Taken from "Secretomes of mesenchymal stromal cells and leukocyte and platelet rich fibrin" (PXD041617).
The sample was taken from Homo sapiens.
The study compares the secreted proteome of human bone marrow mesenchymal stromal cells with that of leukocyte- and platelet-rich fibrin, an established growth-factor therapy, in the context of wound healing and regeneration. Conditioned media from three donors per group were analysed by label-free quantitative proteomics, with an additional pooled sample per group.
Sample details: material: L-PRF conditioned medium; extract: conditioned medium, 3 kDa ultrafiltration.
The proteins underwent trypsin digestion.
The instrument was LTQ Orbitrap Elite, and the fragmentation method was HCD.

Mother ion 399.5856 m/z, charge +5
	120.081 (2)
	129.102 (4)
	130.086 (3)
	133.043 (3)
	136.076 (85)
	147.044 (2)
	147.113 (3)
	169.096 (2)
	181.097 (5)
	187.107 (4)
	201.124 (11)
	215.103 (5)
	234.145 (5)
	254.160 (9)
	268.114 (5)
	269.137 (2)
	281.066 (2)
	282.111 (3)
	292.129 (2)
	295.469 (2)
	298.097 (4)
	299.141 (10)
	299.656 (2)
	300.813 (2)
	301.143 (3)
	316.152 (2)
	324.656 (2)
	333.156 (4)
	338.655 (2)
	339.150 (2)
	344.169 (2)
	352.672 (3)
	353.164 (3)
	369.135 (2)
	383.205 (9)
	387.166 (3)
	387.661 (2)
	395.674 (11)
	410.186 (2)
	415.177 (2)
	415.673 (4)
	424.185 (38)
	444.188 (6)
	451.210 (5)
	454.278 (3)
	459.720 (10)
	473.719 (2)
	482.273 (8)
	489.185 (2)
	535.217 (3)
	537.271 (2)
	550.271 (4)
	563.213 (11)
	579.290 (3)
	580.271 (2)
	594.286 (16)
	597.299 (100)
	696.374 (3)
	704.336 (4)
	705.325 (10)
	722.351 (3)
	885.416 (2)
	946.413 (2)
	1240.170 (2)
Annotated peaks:
- y1 +K, 147.113
- y2 +S, 234.145
- y5 +GT(-h2o)Y, 537.271
- y5 2+, 269.137
- y6 +G, 594.286
- y7 +Q, 722.351
- y8 +Y, 885.416
- b2 +C(cam)H, 298.097
- b3 +A, 369.135
- b5 +GH, 563.213
- b5 2+, 282.111
- b6 2+ +L, 338.655
- b7 2+ +N, 395.674
- b8 2+ +G, 424.185
- b9 2+ +V, 473.719
- b9 3+, 316.152
- y1-H2O, 129.102
- y1-NH3, 130.086
- y7-H2O, 704.336
- y7-NH3, 705.325
- y7-H2O 2+, 352.672
- y7-NH3 2+, 353.164
- b7-NH3 2+, 387.166
- b8-H2O 2+, 415.177
- b8-NH3 2+, 415.673
- a1, 133.043
- a5, 535.217
- internal YQ, 292.129
- Y immonium, 136.076
Proposed peptide: C(cam)HAGHLNGVYYQGGT(-h2o)YSK (0.85)
PTMs: carbamidomethylation on C1 and dehydration on T15
Formula: C88H124N26O26S
Calculated monoisotopic mass: 1992.8901 Da
Explained intensity: 50%
Bonds covered: 13 of 17
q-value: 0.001
Residues the ladder does not order: C1-H2, G4-H5, G14-Y16